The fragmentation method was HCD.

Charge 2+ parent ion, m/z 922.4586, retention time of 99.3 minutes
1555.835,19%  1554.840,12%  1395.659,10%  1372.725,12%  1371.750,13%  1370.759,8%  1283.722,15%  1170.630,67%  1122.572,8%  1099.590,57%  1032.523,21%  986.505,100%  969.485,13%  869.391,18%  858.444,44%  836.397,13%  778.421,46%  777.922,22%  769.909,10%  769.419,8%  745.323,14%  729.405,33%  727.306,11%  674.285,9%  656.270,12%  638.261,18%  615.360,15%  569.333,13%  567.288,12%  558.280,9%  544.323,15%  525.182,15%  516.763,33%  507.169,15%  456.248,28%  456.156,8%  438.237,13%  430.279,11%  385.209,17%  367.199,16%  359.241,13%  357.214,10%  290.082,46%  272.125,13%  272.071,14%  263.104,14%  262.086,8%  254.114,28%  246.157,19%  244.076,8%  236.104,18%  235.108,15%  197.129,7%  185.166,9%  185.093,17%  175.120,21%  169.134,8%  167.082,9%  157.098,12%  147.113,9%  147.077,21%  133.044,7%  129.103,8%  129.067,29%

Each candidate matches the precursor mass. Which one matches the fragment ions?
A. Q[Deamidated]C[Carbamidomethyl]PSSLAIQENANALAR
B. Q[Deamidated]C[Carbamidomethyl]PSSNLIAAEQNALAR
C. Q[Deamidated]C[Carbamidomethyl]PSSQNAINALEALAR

(A)
A count of matched b and y ions gives 17 for A, 10 for B and 9 for C.

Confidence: very strong
Peak labels: 175.120 -> y1, 246.157 -> y2, 359.241 -> y3, 430.279 -> y4, 544.323 -> y5, 615.360 -> y6, 729.405 -> y7, 858.444 -> y8, 986.505 -> y9, 1099.590 -> y10, 1170.630 -> y11, 1283.722 -> y12, 1554.840 -> y15, 777.922 -> y15^2+, 290.082 -> b2, 674.285 -> b6, 745.323 -> b7, 969.485 -> y9-NH3, 272.071 -> b2-H2O, 456.156 -> b4-H2O, 656.270 -> b6-H2O, 727.306 -> b7-H2O, 262.086 -> a2, 157.098 -> internal PS-CO, 167.082 -> internal PS-H2O, 185.093 -> internal PS, 254.114 -> internal PSS-H2O, 272.125 -> internal PSS, 385.209 -> internal PSSL, 456.248 -> internal PSSLA, 569.333 -> internal PSSLAI, 133.044 -> immonium C(cam), 1555.835 -> y15 13C